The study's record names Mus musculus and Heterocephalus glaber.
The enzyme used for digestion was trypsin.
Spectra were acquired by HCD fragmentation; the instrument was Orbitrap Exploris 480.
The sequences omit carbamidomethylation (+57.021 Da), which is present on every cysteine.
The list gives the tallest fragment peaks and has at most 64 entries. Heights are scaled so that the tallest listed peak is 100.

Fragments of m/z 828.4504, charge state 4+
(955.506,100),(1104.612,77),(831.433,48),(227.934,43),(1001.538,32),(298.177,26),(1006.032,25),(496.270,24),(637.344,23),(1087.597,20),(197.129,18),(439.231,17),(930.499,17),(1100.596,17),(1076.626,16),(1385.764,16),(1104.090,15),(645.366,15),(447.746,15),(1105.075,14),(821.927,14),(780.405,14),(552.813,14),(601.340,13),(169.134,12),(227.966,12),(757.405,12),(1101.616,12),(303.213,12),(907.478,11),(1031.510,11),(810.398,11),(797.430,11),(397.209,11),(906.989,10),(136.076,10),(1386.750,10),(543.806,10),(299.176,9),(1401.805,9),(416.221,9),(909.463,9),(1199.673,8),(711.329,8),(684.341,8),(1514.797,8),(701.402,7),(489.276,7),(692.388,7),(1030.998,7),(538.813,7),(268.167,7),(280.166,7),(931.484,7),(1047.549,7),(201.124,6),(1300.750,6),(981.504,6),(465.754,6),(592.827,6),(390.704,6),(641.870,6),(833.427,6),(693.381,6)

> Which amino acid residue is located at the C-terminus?
It is lysine (K).

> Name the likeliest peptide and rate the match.
QGLNDRLPPLPVTPGIEGAGEVVAVGEGVADRK
Posterior probability: 0.99
Could also be: none

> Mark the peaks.
955.506: y20(2+)
1104.612: b10
831.433: y8
1001.538: y10
298.177: internal PVT
1006.032: y21(2+)
496.270: b9(2+)
637.344: y20(3+)
1087.597: b10-17
197.129: internal PV
439.231: b8-17(2+)
930.499: y9
1100.596: y11
1076.626: a10
1385.764: y14
1104.090: y23(2+)
645.366: y6
447.746: b8(2+)
821.927: y17(2+)
780.405: b7-17
552.813: b10(2+)
601.340: b11(2+)
169.134: internal PV-28
757.405: y16(2+)
303.213: y2
797.430: b7
397.209: internal PGIE
906.989: y19(2+)
543.806: b10-18(2+)
299.176: b3
1401.805: b13
416.221: y8(2+)
1199.673: y12
684.341: b6
701.402: b13(2+)
489.276: y4
692.388: b13-18(2+)
268.167: internal PGI
280.166: internal PVT-18
1047.549: b21-18(2+)
201.124: internal VT
1300.750: b12
465.754: y9(2+)
592.827: b11-17(2+)
390.704: b7-17(2+)
641.870: b12-18(2+)
693.381: y14(2+)

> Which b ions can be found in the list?
b3, b6, b7, b8, b9, b10, b11, b12 and b13.